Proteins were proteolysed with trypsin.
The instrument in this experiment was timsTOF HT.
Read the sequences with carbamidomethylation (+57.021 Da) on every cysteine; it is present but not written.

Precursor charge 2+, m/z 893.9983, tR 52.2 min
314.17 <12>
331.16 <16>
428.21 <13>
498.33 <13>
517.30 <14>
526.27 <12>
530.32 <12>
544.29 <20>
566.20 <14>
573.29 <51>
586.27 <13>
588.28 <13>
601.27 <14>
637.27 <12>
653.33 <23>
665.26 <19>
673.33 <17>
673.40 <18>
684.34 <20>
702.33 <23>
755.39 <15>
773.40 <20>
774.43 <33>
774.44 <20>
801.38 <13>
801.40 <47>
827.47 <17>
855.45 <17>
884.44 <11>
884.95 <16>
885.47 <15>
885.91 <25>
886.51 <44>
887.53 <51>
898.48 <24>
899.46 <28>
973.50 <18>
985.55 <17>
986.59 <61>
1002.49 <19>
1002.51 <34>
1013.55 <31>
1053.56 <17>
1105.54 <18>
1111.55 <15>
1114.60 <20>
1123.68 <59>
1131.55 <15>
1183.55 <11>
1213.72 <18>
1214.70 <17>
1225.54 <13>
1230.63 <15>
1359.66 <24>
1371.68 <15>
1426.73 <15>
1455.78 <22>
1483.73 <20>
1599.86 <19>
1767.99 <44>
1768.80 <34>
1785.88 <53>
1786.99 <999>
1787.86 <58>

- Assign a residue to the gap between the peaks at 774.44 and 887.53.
  The residue matching the gap of 113.09 is leucine or isoleucine (L/I), residue mass 113.08.

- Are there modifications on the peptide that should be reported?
  Yes, deamidation on Q6.

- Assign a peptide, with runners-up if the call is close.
  SKDIEQ(+0.98)VVITGVADIAK
Posterior probability: 99%

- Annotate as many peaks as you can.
  1786.99 [parent+], 986.59 [y10+], 887.53 [y9+], 573.29 [b5+], 801.40 [b7+], 1013.55 [b9+], 702.33 [b6+], 774.44 [y8+], 1114.60 [b10+], 673.40 [y7+], 1214.70 [y12+], 331.16 [b3+], 885.47 [parent-NH3++], 517.30 [y5+]